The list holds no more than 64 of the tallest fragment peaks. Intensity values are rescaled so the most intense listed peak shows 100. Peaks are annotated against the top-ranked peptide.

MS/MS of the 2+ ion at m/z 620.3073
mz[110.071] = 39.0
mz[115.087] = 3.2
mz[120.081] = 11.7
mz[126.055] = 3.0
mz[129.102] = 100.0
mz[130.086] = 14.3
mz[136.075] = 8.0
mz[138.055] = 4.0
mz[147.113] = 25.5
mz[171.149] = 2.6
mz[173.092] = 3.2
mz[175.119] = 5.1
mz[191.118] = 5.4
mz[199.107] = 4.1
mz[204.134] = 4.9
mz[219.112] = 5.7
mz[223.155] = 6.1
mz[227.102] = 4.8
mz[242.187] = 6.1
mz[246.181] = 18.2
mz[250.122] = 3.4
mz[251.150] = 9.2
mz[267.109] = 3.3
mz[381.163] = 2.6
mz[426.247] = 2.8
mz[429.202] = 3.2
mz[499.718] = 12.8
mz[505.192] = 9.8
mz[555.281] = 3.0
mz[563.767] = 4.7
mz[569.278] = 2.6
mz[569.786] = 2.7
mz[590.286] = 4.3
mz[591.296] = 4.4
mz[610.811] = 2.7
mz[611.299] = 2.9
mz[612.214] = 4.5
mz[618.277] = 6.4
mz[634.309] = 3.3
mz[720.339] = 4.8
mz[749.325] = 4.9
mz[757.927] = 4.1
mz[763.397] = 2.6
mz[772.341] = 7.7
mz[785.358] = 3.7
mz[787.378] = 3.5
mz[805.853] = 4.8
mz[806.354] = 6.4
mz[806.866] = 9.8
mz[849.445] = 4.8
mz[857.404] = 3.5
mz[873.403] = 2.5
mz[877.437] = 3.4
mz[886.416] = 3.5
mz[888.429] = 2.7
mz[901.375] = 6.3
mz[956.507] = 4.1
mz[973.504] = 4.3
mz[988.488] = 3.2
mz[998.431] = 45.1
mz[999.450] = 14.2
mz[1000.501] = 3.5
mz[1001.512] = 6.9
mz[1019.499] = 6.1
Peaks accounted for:
m/z 147.11: y(1)
m/z 250.12: y(2)
m/z 381.16: y(3)
m/z 772.34: y(6)
m/z 901.38: y(7)
m/z 998.43: y(8)
m/z 499.72: y(8)++
m/z 563.77: y(9)++
m/z 242.19: b(2)
m/z 129.10: y(1)-H2O
m/z 130.09: y(1)-NH3
m/z 611.30: p-H2O++
m/z 505.19: int(PEYD)
m/z 618.28: int(PEYDI)
m/z 136.08: imm Y
ID: LKPEYDIMCK (0.99)
Elemental formula: C55H90N12O16S2
Calculated monoisotopic mass: 1238.6039 Da
Intensity explained: 48%
Bond coverage: 7 of 9
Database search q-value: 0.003
Residues whose order the peaks leave open: Y5-I7

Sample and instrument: Organisms in this study: Homo sapiens and Mus musculus. Sample details: strain: C57BL/6; material: cerebellum; genotype: wild type; extract: whole tissue lysate (8 M urea); method: Orbitrap Exploris 480. The digest was prepared with trypsin. The data were collected using HCD fragmentation.